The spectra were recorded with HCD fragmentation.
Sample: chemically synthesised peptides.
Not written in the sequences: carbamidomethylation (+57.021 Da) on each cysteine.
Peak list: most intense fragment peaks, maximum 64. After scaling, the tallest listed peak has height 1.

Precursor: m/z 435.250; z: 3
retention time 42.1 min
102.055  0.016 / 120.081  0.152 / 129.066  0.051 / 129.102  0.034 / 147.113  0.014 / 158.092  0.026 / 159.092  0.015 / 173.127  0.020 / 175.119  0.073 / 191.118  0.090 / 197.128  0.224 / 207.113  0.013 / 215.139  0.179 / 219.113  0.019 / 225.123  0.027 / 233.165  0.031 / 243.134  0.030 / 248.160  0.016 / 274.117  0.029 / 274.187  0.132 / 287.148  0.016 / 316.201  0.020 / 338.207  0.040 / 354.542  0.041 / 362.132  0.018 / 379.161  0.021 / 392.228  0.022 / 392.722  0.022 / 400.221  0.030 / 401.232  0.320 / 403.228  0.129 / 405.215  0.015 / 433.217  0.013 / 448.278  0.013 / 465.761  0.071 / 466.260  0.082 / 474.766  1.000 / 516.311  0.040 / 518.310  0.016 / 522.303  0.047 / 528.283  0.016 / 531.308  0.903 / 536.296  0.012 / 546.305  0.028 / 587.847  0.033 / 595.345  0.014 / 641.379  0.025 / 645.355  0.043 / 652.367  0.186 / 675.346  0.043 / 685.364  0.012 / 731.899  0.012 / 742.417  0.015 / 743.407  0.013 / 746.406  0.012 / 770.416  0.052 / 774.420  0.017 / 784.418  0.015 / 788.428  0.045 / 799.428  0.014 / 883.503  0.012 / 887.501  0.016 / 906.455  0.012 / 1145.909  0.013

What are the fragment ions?
  175.119 y1
  274.187 y2
  403.228 y3
  516.311 y4
  645.355 y5
  401.232 y6(2+)
  474.766 y7(2+)
  531.308 y8(2+)
  354.542 y8(3+)
  587.847 y9(2+)
  243.134 b2
  788.428 b6
  158.092 y1-NH3
  392.228 y6-H2O(2+)
  392.722 y6-NH3(2+)
  465.761 y7-H2O(2+)
  522.303 y8-H2O(2+)
  225.123 b2-H2O
  338.207 b3-H2O
  641.379 b5-H2O
  770.416 b6-H2O
  883.503 b7-H2O
  102.055 a1
  215.139 a2
  652.367 parent(2+)
  433.217 FRE internal
  546.305 LFRE internal
  120.081 immonium F
  466.260 y7-H2O(2+) iso1

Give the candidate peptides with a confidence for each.
* EILFRELEVR: very strong